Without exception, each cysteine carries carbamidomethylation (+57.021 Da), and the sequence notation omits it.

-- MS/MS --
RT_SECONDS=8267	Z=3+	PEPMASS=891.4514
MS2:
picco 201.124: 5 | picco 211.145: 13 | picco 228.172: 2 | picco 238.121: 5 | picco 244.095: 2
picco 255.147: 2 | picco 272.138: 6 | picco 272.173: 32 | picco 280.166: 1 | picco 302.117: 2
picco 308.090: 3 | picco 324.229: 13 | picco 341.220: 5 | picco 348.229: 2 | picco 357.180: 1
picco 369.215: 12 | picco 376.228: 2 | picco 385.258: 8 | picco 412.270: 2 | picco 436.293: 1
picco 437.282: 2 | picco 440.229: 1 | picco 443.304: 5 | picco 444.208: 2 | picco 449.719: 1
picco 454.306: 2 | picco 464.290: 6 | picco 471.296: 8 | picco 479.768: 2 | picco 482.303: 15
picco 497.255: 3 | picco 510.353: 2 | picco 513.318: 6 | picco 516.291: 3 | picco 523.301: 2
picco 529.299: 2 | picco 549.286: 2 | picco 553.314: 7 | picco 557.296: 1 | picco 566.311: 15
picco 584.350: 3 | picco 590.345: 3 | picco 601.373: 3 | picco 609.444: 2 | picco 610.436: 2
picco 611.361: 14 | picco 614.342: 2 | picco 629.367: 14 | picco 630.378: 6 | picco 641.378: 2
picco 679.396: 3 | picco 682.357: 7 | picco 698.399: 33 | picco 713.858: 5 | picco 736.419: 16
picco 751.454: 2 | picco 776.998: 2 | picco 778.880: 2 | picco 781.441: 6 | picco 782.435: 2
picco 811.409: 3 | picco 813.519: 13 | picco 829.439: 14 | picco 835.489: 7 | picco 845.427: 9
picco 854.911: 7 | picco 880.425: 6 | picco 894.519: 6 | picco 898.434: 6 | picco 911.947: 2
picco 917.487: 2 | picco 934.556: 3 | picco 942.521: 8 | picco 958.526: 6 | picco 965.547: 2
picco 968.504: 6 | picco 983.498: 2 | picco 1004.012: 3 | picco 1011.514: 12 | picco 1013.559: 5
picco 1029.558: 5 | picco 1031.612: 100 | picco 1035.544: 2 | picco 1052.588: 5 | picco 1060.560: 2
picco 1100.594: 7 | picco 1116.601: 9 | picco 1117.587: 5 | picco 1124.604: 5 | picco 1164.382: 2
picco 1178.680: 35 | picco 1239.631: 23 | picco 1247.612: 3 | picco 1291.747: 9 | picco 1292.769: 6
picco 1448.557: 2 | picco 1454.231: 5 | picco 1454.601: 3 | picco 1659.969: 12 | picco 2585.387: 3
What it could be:
- RDPALEESILDWMSAIM[Oxidation]GQQLPR - 55%
- RDPALEESILDWM[Oxidation]SAIMGQQLPR - 40%
Positional isomers that this scan does not fully resolve.
Neutral mass: 2671.332 Da
Peak identities under the best match: y2 272.173, y3 385.258, y4 513.318, y5 641.378, y6 698.399, y7 845.427, y8 958.526, y8 2+ 479.768, y9 1029.558, y10 1116.601, b2 272.138, b4 440.229, b5 553.314, b6 682.357, b7 811.409, b8 898.434, b8 2+ 449.719, b9 1011.514, b10 1124.604, b11 1239.631, b13 2+ 778.880, y2-NH3 255.147, y7-CH4SO 781.441, y8-CH4SO 894.519, y10-CH4SO 1052.588, b8-H2O 880.425, b9-H2O 2+ 497.255

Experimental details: Organisms in this study: Ixodes scapularis and Oryctolagus cuniculus. Sample conditions: extract: urea protein extract, trypsin digest. Enzyme used for proteolysis: trypsin. Mass spectrometer used: Q Exactive HF.